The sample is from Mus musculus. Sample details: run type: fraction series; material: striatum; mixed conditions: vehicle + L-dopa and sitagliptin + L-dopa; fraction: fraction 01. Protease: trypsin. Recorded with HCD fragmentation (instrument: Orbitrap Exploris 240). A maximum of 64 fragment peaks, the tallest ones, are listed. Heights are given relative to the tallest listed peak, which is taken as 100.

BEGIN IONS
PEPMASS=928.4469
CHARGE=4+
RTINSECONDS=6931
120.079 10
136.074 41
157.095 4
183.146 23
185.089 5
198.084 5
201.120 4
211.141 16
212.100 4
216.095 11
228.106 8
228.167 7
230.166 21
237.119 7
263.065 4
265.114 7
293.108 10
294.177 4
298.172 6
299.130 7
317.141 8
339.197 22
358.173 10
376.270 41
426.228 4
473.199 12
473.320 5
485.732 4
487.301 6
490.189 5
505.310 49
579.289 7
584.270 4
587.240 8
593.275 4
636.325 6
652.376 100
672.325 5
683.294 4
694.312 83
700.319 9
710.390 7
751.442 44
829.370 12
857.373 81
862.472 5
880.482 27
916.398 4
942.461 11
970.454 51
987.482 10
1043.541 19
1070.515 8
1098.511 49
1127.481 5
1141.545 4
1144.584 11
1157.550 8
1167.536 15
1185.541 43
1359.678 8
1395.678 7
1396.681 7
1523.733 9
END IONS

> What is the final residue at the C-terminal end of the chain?
Lysine, written K.

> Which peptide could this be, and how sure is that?
[+229.1629]-GYEDYLQSPLQPLM[+15.9949]DNLESQTYEVFEK[+229.1629]
Confidence: very strong

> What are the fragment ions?
652.376: y3; 694.312: b4; 857.373: b5; 970.454: b6; 505.310: y2; 1098.511: b7; 751.442: y4; 1185.541: b8; 376.270: y1; 136.074: Y immonium; 880.482: y5; 183.146: internal PL-CO; 339.197: internal PLQ; 230.166: intact tag; 1043.541: y6; 211.141: internal PL; 1167.536: b8-H2O; 473.199: internal PLM[+15.9949]D; 1144.584: y7; 942.461: a6; 216.095: internal QS; 120.079: F immonium; 358.173: internal PLM[+15.9949]; 293.108: internal YE; 1523.733: b11; 700.319: internal PLM[+15.9949]DNL; 587.240: internal PLM[+15.9949]DN; 1157.550: a8; 1070.515: a7; 1359.678: y9; 317.141: internal SQT; 579.289: b3; 1396.681: b10 13C; 265.114: internal TY; 1395.678: b10; 299.130: internal SQT-H2O; 237.119: internal TY-CO; 298.172: internal SPL; 487.301: y2-H2O; 862.472: y5-H2O; 198.084: internal QS-H2O; 490.189: internal LM[+15.9949]DN; 185.089: internal SP; 157.095: internal SP-CO; 426.228: internal LQSP; 263.065: internal M[+15.9949]D

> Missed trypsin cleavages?
None present.

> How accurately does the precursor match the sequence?
Since the calculated m/z is 928.4602, the error works out to -14.3 ppm.